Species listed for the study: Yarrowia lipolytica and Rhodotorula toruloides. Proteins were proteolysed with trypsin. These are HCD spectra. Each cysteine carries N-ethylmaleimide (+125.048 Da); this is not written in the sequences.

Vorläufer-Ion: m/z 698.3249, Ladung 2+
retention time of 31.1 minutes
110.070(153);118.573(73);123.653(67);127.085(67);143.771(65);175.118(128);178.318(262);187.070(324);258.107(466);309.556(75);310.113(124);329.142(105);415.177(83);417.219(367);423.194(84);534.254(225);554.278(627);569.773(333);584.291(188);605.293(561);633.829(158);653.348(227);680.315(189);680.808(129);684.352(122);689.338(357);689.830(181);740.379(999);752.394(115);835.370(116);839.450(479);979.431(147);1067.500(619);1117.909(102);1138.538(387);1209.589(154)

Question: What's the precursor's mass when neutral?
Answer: A neutral mass of 1394.635 Da follows from (m/z − 1.00728) × 2.

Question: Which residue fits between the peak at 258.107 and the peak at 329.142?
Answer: Gap: 71.035 | Match: alanine (A) | Residue mass: 71.037

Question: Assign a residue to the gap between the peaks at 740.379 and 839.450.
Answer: The two peaks differ by 99.071; this matches valine (V), residue mass 99.068.

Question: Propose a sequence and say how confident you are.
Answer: GEAACVSVHGANR
Reliability: confident, 99%

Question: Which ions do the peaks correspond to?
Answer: 175.12 y(1) | 417.22 y(4) | 554.28 y(5) | 653.35 y(6) | 740.38 y(7) | 839.45 y(8) | 1067.50 y(9) | 534.25 y(9)^2 | 1138.54 y(10) | 569.77 y(10)^2 | 1209.59 y(11) | 605.29 y(11)^2 | 187.07 b(2) | 258.11 b(3) | 329.14 b(4) | 979.43 b(9) | 110.07 immonium H

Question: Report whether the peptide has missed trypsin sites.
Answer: None were missed.

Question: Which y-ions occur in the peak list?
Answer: y1, y4, y5, y6, y7, y8, y9, y10 and y11.

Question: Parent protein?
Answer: Succinate dehydrogenase [ubiquinone] flavoprotein subunit, mitochondrial (YALI1_D14260g, A0A1D8NE91, Yarrowia lipolytica), residues 503 to 515; it is shared, with other genes numbering 5.

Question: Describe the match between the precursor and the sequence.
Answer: -0.6 ppm, based on a calculated m/z of 698.3253.